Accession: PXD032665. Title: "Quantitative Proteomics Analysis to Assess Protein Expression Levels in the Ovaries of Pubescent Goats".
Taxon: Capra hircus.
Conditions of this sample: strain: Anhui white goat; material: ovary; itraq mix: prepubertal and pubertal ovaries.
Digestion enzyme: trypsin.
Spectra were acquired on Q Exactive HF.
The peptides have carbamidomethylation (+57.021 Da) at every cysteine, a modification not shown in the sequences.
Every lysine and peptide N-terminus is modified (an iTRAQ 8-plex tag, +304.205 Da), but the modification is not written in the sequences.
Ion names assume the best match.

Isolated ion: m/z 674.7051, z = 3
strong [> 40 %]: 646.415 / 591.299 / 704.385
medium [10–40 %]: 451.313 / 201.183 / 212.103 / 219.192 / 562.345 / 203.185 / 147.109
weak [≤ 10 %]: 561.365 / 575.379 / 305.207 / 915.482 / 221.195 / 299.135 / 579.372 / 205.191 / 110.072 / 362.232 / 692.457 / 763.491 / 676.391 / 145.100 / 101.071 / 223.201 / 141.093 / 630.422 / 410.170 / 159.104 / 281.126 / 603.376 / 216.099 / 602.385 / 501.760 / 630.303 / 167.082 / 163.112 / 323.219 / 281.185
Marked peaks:
y1+	451.313
y2+	579.372
y3+	692.457
y4+	763.491
b1+	362.232
b4+	591.299
b5+	704.385
b7+	915.482
y2-H2O+	561.365
y2-NH3+	562.345
a5+	676.391
internal-PNS	299.135
imm(Q)	101.071
Call: GGGDLPNSQEALQK - 0.99
Modified residues: only the fixed ones; Formula: C72[13C]14H144N24[15N]2O29; Error: -3.4 ppm; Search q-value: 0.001; Order not fixed by the main ion series: G2-D4, P6-N7, S8-E10